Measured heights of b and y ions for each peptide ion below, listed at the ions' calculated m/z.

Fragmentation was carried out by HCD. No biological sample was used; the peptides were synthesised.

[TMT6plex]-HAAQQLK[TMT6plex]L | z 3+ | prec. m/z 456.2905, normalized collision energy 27
132.102  103 (y1)
219.637  103 (b2++)
255.155  207 (b3++)
319.185  448 (b4++)
367.229  172 (b1)
383.214  723 (b5++)
438.266  276 (b2)
439.756  138 (b6++)
489.360  999 (y2)
509.303  551 (b3)
602.444  482 (y3)
637.362  310 (b4)
730.502  207 (y4)
765.421  34 (b5)

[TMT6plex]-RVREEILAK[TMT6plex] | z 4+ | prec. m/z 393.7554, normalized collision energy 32
193.639  10 (b1++)
214.485  10 (b3+++)
224.160  10 (y2++)
257.499  100 (b4+++)
300.514  999 (b5+++)
321.224  60 (b3++)
338.208  160 (b6+++)
363.227  20 (y7+++)
375.903  130 (b7+++)
376.276  539 (y1)
385.745  70 (b4++)
399.582  50 (b8+++)
447.313  909 (y2)
450.267  659 (b5++)
506.809  300 (b6++)
560.397  120 (y3)
563.351  90 (b7++)
598.869  20 (b8++)
673.481  30 (y4)
802.524  10 (y5)

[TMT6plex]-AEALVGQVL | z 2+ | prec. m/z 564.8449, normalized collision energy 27
132.102  40 (y1)
231.170  380 (y2)
359.229  20 (y3)
416.250  30 (y4)
501.287  70 (b3)
515.319  20 (y5)
614.371  829 (b4)
713.440  809 (b5)
770.461  200 (b6)
898.520  999 (b7)
997.588  40 (b8)

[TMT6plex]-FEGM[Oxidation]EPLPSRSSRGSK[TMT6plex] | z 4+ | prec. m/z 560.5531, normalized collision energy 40
336.203  15 (y7+++)
338.719  15 (y4++)
376.276  88 (y1)
377.239  147 (b1)
382.235  44 (y5++)
397.565  176 (y9+++)
425.751  73 (y6++)
463.308  44 (y2)
467.611  999 (y11+++)
503.801  15 (y7++)
506.281  206 (b2)
510.625  59 (y12+++)
520.329  206 (y3)
547.317  29 (y8++)
563.303  529 (b3)
578.644  15 (y14+++)
595.844  338 (y9++)
652.386  44 (y10++)
695.355  44 (b10++)
700.912  191 (y11++)
710.338  118 (b4)
765.433  15 (y12++)
839.381  147 (b5)
931.983  73 (y15++)
932.465  73 (b15++)

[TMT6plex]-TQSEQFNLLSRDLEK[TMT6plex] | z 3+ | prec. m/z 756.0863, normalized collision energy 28
331.218  440 (b1)
376.276  999 (y1)
459.276  270 (b2)
488.785  110 (y6++)
505.318  350 (y2)
545.327  120 (y7++)
546.308  100 (b3)
601.869  120 (y8++)
618.402  629 (y3)
658.890  70 (y9++)
675.351  400 (b4)
732.425  300 (y10++)
733.429  360 (y4)
767.415  250 (b11++)
796.454  390 (y11++)
803.410  240 (b5)
824.928  579 (b12++)
860.975  80 (y12++)
904.491  190 (y13++)
945.992  300 (b14++)
950.478  80 (b6)
968.521  260 (y14++)
1064.521  150 (b7)
1177.605  80 (b8)

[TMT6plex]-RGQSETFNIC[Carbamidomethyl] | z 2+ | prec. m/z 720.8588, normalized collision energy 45
179.048  999 (y1)
292.133  130 (y2)
386.271  210 (b1)
394.217  699 (b5++)
443.293  90 (b2)
444.740  370 (b6++)
518.275  130 (b7++)
571.351  40 (b3)
575.296  350 (b8++)
658.383  70 (b4)
787.426  350 (b5)
888.474  210 (b6)
1035.542  100 (b7)
1149.585  250 (b8)

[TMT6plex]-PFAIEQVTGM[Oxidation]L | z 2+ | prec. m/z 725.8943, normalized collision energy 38
132.102  10 (y1)
279.137  290 (y2)
336.159  110 (y3)
437.206  60 (y4)
474.291  140 (b2)
536.275  20 (y5)
545.328  719 (b3)
658.413  809 (b4)
787.455  649 (b5)
915.514  999 (b6)
1014.582  230 (b7)
1115.630  90 (b8)
1172.651  50 (b9)

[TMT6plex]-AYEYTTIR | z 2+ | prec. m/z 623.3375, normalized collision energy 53
175.119  999 (y1)
288.203  140 (y2)
301.207  949 (b1)
389.251  60 (y3)
464.271  629 (b2)
490.298  30 (y4)
593.313  859 (b3)
653.362  40 (y5)
756.377  120 (b4)
857.424  20 (b5)

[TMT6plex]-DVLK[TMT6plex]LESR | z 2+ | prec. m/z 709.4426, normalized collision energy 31
175.119  210 (y1)
262.151  729 (y2)
345.197  220 (b1)
391.194  60 (y3)
444.266  60 (b2)
457.807  30 (b4++)
487.813  60 (y6++)
504.278  50 (y4)
514.349  40 (b5++)
537.348  999 (y7++)
557.350  50 (b3)
578.871  90 (b6++)
622.387  90 (b7++)
861.536  70 (y5)
914.608  90 (b4)
974.620  90 (y6)
1027.692  70 (b5)
1073.688  170 (y7)
1156.734  559 (b6)
1243.766  200 (b7)

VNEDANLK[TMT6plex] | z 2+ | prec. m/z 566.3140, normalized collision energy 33
214.119  410 (b2)
343.161  110 (b3)
376.276  999 (y1)
395.237  50 (y5++)
458.188  70 (b4)
489.360  569 (y2)
516.780  30 (y7++)
529.225  30 (b5)
603.403  689 (y3)
643.268  20 (b6)
674.440  470 (y4)
756.352  30 (b7)
789.467  480 (y5)
918.509  320 (y6)
1032.552  40 (y7)